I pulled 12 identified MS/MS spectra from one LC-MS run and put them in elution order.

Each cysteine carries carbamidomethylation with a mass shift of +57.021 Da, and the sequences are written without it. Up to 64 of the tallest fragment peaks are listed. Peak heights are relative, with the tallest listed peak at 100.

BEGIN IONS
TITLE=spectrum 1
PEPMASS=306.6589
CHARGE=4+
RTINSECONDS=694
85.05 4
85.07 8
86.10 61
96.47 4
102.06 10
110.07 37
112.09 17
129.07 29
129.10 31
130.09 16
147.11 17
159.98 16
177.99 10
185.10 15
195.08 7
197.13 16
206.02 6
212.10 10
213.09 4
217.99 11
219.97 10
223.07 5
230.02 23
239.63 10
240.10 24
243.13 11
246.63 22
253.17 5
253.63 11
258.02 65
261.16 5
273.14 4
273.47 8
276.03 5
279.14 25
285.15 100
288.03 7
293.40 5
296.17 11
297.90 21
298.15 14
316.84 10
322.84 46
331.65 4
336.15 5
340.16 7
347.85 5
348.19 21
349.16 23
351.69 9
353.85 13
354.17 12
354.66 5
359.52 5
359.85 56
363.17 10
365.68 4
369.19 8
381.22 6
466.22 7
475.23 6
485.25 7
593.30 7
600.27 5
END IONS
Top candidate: EQIRPDHSNK, probability 99%
Precursor mass error: +0.9 ppm
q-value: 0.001
Protein's organism: Pristionchus pacificus
Residues the ladder does not order: E1-Q2
Interpreted peaks:
* 147.11 = y1
* 261.16 = y2
* 348.19 = y3
* 485.25 = y4
* 243.13 = y4(2+)
* 600.27 = y5
* 349.16 = y6(2+)
* 285.15 = y7(3+)
* 322.84 = y8(3+)
* 129.10 = y1-18
* 130.09 = y1-17
* 340.16 = y6-18(2+)
* 240.10 = b2-18
* 354.17 = b3-17
* 102.06 = a1
* 369.19 = internal RPD
* 86.10 = imm(L/I)
* 110.07 = imm(H)
* 112.09 = imm(R-17)

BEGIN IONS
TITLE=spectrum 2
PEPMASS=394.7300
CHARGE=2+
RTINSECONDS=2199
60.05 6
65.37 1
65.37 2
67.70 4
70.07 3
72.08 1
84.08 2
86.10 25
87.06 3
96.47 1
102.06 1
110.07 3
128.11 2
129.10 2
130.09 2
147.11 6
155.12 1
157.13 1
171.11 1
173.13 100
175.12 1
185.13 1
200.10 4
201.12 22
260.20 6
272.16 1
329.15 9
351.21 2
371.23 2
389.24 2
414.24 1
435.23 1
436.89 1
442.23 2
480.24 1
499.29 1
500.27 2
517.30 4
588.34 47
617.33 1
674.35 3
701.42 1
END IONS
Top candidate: SLAQEIK, probability 99%
Precursor mass error: +1.9 ppm
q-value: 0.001
Protein's organism: Pristionchus pacificus
Residues the ladder does not order: none
Interpreted peaks:
* 147.11 = y1
* 260.20 = y2
* 389.24 = y3
* 517.30 = y4
* 588.34 = y5
* 701.42 = y6
* 351.21 = y6(2+)
* 201.12 = b2
* 272.16 = b3
* 129.10 = y1-18
* 130.09 = y1-17
* 371.23 = y3-18
* 499.29 = y4-18
* 500.27 = y4-17
* 60.05 = a1
* 173.13 = a2
* 157.13 = internal LA-28
* 185.13 = internal LA
* 200.10 = internal AQ
* 329.15 = internal AQE
* 442.23 = internal LAQE
* 84.08 = imm(K-17)
* 86.10 = imm(L/I)
* 102.06 = imm(E)

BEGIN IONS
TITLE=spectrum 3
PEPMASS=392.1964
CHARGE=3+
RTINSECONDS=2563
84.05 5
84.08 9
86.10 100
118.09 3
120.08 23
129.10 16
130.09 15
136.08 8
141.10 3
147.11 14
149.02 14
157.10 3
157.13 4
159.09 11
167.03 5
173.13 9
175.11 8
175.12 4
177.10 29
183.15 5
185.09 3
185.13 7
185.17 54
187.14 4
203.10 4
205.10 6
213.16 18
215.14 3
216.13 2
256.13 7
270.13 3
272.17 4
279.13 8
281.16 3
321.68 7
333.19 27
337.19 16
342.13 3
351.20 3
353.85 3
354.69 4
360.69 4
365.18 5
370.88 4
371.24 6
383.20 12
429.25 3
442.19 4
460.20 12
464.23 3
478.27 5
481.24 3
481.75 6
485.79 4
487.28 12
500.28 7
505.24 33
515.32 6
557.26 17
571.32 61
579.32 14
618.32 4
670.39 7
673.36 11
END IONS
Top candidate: SKDEPIGDWK, probability 99%
Precursor mass error: +0.7 ppm
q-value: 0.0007
Protein's organism: Pristionchus pacificus
Residues the ladder does not order: S1-K2, D3-E4, G7-D8
Interpreted peaks:
* 147.11 = y1
* 333.19 = y2
* 505.24 = y4
* 618.32 = y5
* 216.13 = b2
* 460.20 = b4
* 557.26 = b5
* 279.13 = b5(2+)
* 129.10 = y1-18
* 130.09 = y1-17
* 442.19 = b4-18
* 270.13 = b5-18(2+)
* 342.13 = internal DEP
* 84.05 = imm(E-18)
* 84.08 = imm(K-17)
* 86.10 = imm(L/I)
* 159.09 = imm(W)

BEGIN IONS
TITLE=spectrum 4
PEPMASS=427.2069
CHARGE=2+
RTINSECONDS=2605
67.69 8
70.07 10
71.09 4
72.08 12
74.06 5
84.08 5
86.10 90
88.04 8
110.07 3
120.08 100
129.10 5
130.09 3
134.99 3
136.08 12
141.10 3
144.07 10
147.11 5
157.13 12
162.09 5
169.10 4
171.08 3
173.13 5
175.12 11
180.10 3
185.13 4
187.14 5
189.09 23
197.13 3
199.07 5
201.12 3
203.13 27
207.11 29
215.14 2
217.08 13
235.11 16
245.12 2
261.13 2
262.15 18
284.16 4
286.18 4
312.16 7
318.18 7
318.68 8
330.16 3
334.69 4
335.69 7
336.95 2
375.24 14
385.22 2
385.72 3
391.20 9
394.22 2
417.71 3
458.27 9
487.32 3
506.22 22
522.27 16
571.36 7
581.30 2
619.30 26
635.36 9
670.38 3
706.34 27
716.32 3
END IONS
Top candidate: FSIDESR, probability 99%
Precursor mass error: +1.8 ppm
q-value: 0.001
Protein's organism: Pristionchus pacificus
Residues the ladder does not order: none
Interpreted peaks:
* 175.12 = y1
* 262.15 = y2
* 391.20 = y3
* 506.22 = y4
* 619.30 = y5
* 706.34 = y6
* 235.11 = b2
* 245.12 = y2-17
* 207.11 = a2
* 173.13 = internal SI-28
* 189.09 = internal ES-28
* 199.07 = internal ES-18
* 201.12 = internal SI
* 217.08 = internal ES
* 86.10 = imm(L/I)
* 88.04 = imm(D)
* 120.08 = imm(F)

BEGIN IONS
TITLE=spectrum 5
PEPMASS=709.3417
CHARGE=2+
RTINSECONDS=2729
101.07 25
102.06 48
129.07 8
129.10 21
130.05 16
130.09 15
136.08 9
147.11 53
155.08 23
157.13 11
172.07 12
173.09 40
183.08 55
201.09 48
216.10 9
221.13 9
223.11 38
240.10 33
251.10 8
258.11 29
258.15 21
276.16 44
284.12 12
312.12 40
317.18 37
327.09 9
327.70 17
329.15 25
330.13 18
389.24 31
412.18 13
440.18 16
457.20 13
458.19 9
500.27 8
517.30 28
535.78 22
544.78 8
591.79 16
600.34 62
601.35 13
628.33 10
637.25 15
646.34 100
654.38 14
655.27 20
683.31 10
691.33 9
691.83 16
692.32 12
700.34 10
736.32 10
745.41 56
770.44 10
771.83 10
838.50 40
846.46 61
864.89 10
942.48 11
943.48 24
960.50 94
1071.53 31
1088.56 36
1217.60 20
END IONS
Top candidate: EAEQNTVEQLEK, probability 99%
Precursor mass error: -3.1 ppm
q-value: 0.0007
Protein's organism: Pristionchus pacificus
Residues the ladder does not order: E1-A2
Interpreted peaks:
* 147.11 = y1
* 276.16 = y2
* 389.24 = y3
* 517.30 = y4
* 646.34 = y5
* 745.41 = y6
* 846.46 = y7
* 960.50 = y8
* 1088.56 = y9
* 544.78 = y9(2+)
* 1217.60 = y10
* 201.09 = b2
* 330.13 = b3
* 458.19 = b4
* 129.10 = y1-18
* 130.09 = y1-17
* 258.15 = y2-18
* 500.27 = y4-17
* 628.33 = y5-18
* 942.48 = y8-18
* 943.48 = y8-17
* 1071.53 = y9-17
* 535.78 = y9-18(2+)
* 183.08 = b2-18
* 312.12 = b3-18
* 440.18 = b4-18
* 655.27 = b6-18
* 102.06 = a1
* 173.09 = a2
* 700.34 = parent-18(2+)
* 216.10 = internal NT
* 240.10 = internal EQ-18
* 258.11 = internal EQ
* 329.15 = internal AEQ
* 101.07 = imm(Q)

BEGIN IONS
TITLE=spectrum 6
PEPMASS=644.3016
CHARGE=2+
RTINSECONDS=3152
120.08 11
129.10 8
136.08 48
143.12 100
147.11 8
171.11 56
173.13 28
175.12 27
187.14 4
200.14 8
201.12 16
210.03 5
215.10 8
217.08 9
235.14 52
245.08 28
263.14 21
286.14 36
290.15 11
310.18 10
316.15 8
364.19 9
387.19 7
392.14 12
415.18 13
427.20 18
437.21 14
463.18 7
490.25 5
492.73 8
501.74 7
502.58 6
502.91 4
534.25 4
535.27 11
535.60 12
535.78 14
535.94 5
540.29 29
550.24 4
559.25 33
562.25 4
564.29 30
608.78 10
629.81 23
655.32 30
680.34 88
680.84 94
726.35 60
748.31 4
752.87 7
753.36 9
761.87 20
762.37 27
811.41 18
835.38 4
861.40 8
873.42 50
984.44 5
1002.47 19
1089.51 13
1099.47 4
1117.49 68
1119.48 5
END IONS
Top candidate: AVDEFADLHDR, probability 99%
Precursor mass error: -0.4 ppm
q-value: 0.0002
Protein's organism: Pristionchus pacificus
Residues the ladder does not order: none
Interpreted peaks:
* 175.12 = y1
* 290.15 = y2
* 427.20 = y3
* 540.29 = y4
* 655.32 = y5
* 726.35 = y6
* 873.42 = y7
* 437.21 = y7(2+)
* 1002.47 = y8
* 501.74 = y8(2+)
* 1117.49 = y9
* 559.25 = y9(2+)
* 608.78 = y10(2+)
* 171.11 = b2
* 286.14 = b3
* 415.18 = b4
* 562.25 = b5
* 748.31 = b7
* 861.40 = b8
* 492.73 = y8-18(2+)
* 1099.47 = y9-18
* 550.24 = y9-18(2+)
* 143.12 = a2
* 387.19 = a4
* 215.10 = internal VD
* 217.08 = internal DE-28
* 245.08 = internal DE
* 392.14 = internal DEF
* 463.18 = internal DEFA
* 120.08 = imm(F)

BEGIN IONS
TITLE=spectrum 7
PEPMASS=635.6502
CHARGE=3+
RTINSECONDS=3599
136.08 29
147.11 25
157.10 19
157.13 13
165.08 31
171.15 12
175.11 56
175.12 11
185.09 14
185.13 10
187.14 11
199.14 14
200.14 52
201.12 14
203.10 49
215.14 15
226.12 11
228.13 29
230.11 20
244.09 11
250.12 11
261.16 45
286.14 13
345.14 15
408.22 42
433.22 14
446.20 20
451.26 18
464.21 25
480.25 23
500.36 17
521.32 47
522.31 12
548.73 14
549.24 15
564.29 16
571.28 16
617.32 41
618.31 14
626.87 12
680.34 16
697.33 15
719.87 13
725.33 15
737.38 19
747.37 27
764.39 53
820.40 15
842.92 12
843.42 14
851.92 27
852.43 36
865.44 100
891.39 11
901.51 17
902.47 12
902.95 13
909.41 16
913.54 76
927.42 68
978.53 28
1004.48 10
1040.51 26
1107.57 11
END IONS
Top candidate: TTTQHQTEITQDIFNK, probability 99%
Precursor mass error: +0.6 ppm
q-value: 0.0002
Protein's organism: Pristionchus pacificus
Residues the ladder does not order: T3-Q4, H5-Q6, Q11-I13
Interpreted peaks:
* 147.11 = y1
* 261.16 = y2
* 408.22 = y3
* 764.39 = y6
* 865.44 = y7
* 433.22 = y7(2+)
* 978.53 = y8
* 1107.57 = y9
* 737.38 = y12(2+)
* 851.92 = y14(2+)
* 203.10 = b2
* 697.33 = b6
* 927.42 = b8
* 464.21 = b8(2+)
* 1040.51 = b9
* 571.28 = b10(2+)
* 747.37 = y6-17
* 842.92 = y14-18(2+)
* 843.42 = y14-17(2+)
* 185.09 = b2-18
* 286.14 = b3-18
* 909.41 = b8-18
* 175.11 = a2
* 187.14 = internal IT-28
* 215.14 = internal IT
* 230.11 = internal TQ
* 244.09 = internal QD
* 345.14 = internal TQD
* 852.43 = y14(2+)+i

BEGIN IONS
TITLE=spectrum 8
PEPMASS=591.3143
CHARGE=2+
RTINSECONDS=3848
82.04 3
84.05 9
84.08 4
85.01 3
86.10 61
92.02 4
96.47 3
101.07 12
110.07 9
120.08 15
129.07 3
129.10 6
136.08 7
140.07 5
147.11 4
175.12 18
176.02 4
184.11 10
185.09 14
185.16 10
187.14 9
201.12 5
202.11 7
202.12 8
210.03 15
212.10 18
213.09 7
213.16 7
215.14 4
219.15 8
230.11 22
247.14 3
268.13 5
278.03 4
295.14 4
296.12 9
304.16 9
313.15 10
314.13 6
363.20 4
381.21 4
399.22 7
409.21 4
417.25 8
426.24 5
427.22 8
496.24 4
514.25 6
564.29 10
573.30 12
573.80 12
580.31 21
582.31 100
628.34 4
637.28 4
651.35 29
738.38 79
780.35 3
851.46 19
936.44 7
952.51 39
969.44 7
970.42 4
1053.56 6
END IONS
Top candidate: QTTLSAYIER, probability 99%
Precursor mass error: +4.4 ppm
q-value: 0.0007
Protein's organism: Pristionchus pacificus
Residues the ladder does not order: none
Interpreted peaks:
* 175.12 = y1
* 304.16 = y2
* 417.25 = y3
* 580.31 = y4
* 651.35 = y5
* 738.38 = y6
* 851.46 = y7
* 426.24 = y7(2+)
* 952.51 = y8
* 1053.56 = y9
* 230.11 = b2
* 212.10 = b2-18
* 213.09 = b2-17
* 313.15 = b3-18
* 314.13 = b3-17
* 427.22 = b4-17
* 514.25 = b5-17
* 101.07 = a1
* 202.12 = a2
* 582.31 = parent-18(2+)
* 187.14 = internal TL-28
* 201.12 = internal LS
* 215.14 = internal TL
* 84.05 = imm(E-18)
* 86.10 = imm(L/I)
* 136.08 = imm(Y)

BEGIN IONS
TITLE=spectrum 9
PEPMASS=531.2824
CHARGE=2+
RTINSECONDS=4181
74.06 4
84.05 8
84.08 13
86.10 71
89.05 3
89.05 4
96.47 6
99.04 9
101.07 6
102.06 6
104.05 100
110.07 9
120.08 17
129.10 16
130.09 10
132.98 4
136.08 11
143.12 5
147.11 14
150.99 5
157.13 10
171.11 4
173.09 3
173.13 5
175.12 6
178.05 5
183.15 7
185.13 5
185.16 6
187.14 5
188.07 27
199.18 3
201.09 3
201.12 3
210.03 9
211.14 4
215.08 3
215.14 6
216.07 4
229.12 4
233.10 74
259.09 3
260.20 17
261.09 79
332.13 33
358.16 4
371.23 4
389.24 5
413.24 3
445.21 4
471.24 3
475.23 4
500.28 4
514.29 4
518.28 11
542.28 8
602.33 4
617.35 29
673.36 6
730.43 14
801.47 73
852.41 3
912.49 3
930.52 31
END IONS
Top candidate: MEAIVEELK, probability 99%
Precursor mass error: +2.6 ppm
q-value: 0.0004
Protein's organism: Pristionchus pacificus
Residues the ladder does not order: none
Interpreted peaks:
* 147.11 = y1
* 260.20 = y2
* 389.24 = y3
* 518.28 = y4
* 617.35 = y5
* 730.43 = y6
* 801.47 = y7
* 930.52 = y8
* 261.09 = b2
* 332.13 = b3
* 445.21 = b4
* 129.10 = y1-18
* 130.09 = y1-17
* 371.23 = y3-18
* 500.28 = y4-18
* 233.10 = a2
* 157.13 = internal AI-28
* 173.09 = internal EA-28
* 185.13 = internal AI
* 201.09 = internal EA
* 201.12 = internal VE-28
* 229.12 = internal VE
* 259.09 = internal EE
* 358.16 = internal VEE
* 413.24 = internal EAIV
* 84.05 = imm(E-18)
* 84.08 = imm(K-17)
* 86.10 = imm(L/I)
* 102.06 = imm(E)
* 104.05 = imm(M)

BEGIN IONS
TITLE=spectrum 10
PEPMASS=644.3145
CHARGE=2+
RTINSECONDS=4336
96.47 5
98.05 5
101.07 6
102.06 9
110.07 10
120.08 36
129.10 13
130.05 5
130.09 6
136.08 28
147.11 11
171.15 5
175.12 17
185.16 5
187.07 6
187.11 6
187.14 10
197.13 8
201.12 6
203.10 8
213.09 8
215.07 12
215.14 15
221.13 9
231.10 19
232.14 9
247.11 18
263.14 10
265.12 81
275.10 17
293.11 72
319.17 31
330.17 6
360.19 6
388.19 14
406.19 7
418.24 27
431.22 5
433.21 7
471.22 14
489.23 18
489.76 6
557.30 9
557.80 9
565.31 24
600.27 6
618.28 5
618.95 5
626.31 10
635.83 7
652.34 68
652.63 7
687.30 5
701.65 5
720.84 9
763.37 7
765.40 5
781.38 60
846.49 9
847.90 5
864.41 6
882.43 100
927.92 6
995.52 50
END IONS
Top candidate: EYLTESFVSGR, probability 99%
Precursor mass error: +0.1 ppm
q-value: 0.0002
Protein's organism: Pristionchus pacificus
Residues the ladder does not order: E1-Y2
Interpreted peaks:
* 175.12 = y1
* 232.14 = y2
* 319.17 = y3
* 418.24 = y4
* 565.31 = y5
* 652.34 = y6
* 781.38 = y7
* 882.43 = y8
* 995.52 = y9
* 293.11 = b2
* 406.19 = b3
* 763.37 = y7-18
* 275.10 = b2-18
* 388.19 = b3-18
* 489.23 = b4-18
* 618.28 = b5-18
* 102.06 = a1
* 265.12 = a2
* 187.11 = internal VS
* 187.14 = internal LT-28
* 197.13 = internal LT-18
* 203.10 = internal TE-28
* 213.09 = internal TE-18
* 215.14 = internal LT
* 231.10 = internal TE
* 120.08 = imm(F)
* 136.08 = imm(Y)

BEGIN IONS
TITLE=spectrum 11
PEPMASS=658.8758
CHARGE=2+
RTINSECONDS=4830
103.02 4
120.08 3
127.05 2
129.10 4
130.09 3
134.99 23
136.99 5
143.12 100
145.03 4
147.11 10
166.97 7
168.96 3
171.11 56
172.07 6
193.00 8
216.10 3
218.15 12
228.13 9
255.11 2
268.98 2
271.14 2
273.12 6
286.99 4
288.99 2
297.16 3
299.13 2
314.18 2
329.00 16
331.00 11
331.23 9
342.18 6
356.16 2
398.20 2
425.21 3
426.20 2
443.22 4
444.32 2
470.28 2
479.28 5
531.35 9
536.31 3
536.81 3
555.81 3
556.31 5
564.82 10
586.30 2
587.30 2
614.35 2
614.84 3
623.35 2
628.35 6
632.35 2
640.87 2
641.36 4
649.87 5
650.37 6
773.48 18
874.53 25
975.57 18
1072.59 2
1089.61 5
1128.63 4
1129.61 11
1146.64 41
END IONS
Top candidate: AVGNTTLESILAK, probability 99%
Precursor mass error: +1.8 ppm
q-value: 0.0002
Protein's organism: Pristionchus pacificus
Residues the ladder does not order: L7-E8
Interpreted peaks:
* 147.11 = y1
* 218.15 = y2
* 331.23 = y3
* 444.32 = y4
* 531.35 = y5
* 773.48 = y7
* 874.53 = y8
* 975.57 = y9
* 1089.61 = y10
* 1146.64 = y11
* 623.35 = y12(2+)
* 171.11 = b2
* 228.13 = b3
* 342.18 = b4
* 443.22 = b5
* 129.10 = y1-18
* 130.09 = y1-17
* 479.28 = y9-18(2+)
* 1072.59 = y10-17
* 536.31 = y10-18(2+)
* 1128.63 = y11-18
* 1129.61 = y11-17
* 564.82 = y11-18(2+)
* 614.35 = y12-18(2+)
* 614.84 = y12-17(2+)
* 425.21 = b5-18
* 426.20 = b5-17
* 143.12 = a2
* 314.18 = a4
* 649.87 = parent-18(2+)
* 650.37 = parent-17(2+)
* 172.07 = internal GN
* 216.10 = internal NT
* 255.11 = internal GNT-18
* 271.14 = internal VGN
* 273.12 = internal GNT
* 536.81 = y10-18(2+)+i

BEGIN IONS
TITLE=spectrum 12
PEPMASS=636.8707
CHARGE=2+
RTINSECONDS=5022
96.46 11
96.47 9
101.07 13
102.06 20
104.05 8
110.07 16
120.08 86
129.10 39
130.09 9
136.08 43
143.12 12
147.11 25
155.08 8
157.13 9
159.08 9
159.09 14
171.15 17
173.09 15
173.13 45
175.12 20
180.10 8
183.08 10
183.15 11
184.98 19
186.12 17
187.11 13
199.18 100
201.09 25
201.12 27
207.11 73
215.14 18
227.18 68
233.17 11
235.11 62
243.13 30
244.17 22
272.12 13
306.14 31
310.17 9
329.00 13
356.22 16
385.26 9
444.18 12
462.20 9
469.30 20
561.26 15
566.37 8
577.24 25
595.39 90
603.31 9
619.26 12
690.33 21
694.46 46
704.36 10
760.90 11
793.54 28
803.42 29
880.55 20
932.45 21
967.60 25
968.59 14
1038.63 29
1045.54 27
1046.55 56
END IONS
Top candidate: SFASSVVPLPIR, probability 99%
Precursor mass error: +2.4 ppm
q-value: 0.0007
Protein's organism: Pristionchus pacificus
Residues the ladder does not order: S1-F2, P8-L9, P10-I11
Interpreted peaks:
* 175.12 = y1
* 385.26 = y3
* 595.39 = y5
* 694.46 = y6
* 793.54 = y7
* 880.55 = y8
* 967.60 = y9
* 1038.63 = y10
* 235.11 = b2
* 306.14 = b3
* 462.20 = b5-18
* 561.26 = b6-18
* 207.11 = a2
* 120.08 = imm(F)

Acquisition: The study's record names Caenorhabditis briggsae and Pristionchus pacificus. Recorded for this sample: material: whole animals (gravid adults); genotype: wild type; treatment: IgG control (rabbit IgG); time: adult; extract: immunoprecipitation. Proteins were proteolysed with trypsin. Acquisition: HCD on Q Exactive Plus.